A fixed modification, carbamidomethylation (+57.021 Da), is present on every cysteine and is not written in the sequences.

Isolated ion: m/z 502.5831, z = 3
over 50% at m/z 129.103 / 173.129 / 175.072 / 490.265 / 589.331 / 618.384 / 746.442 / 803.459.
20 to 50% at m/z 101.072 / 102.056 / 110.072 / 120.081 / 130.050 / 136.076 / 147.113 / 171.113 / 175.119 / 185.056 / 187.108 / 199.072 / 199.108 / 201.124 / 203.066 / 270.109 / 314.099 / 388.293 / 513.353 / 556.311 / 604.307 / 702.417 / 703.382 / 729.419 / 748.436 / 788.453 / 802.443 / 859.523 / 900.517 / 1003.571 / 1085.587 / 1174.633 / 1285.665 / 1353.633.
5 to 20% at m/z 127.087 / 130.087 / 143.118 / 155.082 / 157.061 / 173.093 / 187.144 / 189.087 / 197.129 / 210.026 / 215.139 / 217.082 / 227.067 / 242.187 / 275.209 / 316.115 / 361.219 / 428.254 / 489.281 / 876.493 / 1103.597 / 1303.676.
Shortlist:
#1 DSEAS[+27.9949]EIQTELKK (high, 85%)
PTMs: formylation on S5
Calculated monoisotopic mass: 1504.7257 Da
Precursor error: +1.2 ppm
Protein: Variant surface glycoprotein MITAT 1.2 (P26332)
Observed mass: 1504.727 Da
Peak annotations:
101.072: imm Q
102.056: imm E
129.103: y1-H2O
130.087: y1-NH3
147.113: y1
175.072: a2
185.056: b2-H2O
203.066: b2
275.209: y2
314.099: b3-H2O
316.115: internal-EAS[+27.9949]
388.293: y3
618.384: y5
729.419: y6-NH3
746.442: y6
859.523: y7
1085.587: y9-H2O
1103.597: y9
1174.633: y10
1285.665: y11-H2O
1303.676: y11

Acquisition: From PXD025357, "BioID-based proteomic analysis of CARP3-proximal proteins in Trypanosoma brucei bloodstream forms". The biological material was derived from Trypanosoma brucei. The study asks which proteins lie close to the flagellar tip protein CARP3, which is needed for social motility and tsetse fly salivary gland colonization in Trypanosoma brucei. Recorded for this sample: material: cells; time: bloodstream form. The peptides result from digestion with trypsin. Instrument of acquisition: Q Exactive. Fragment peaks have been charge-reduced to 1+ wherever their charge could be determined.